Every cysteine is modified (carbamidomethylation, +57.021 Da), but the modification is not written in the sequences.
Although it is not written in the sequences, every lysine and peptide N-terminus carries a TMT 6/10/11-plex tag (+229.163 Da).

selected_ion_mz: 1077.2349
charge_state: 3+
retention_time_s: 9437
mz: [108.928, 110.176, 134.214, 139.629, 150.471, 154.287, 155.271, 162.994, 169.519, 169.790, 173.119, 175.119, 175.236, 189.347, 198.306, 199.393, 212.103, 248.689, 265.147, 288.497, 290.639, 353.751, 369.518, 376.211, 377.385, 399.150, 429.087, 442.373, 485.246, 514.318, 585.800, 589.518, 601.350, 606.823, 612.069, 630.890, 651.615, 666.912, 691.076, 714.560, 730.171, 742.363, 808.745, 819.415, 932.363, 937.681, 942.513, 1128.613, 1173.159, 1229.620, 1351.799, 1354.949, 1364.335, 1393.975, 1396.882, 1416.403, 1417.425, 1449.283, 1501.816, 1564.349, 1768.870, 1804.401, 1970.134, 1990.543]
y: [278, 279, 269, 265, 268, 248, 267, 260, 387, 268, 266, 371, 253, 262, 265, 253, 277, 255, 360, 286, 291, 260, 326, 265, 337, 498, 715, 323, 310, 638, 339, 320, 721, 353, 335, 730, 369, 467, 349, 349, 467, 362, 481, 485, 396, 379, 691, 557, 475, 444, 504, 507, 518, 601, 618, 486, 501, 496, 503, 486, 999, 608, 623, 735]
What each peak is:
- 175.119: y1+
- 514.318: b3+
- 601.350: b4+
- 819.415: y8+
- 942.513: b8+
- 1128.613: y11+
- 1768.870: y17+
ID: NVASLGGNVVSAYPNSDLNPVLAAGSCVVR
Estimated confidence: 0.60
Precursor neutral mass: 3228.683 Da

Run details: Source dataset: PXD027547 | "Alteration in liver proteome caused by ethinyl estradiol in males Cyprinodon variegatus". Source organism: Cyprinodon variegatus. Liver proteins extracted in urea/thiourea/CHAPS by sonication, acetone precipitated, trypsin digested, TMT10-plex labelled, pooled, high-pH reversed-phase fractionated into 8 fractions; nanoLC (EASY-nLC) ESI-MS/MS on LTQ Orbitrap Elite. Experimental condition: run type: fraction series; material: liver; sex: male; TMT mix: 5 ethinyl estradiol 100 ng/L pools and 5 solvent control (DMSO) pools; time: 7 days exposure. The digesting enzyme was trypsin. Spectrometer: LTQ Orbitrap Elite.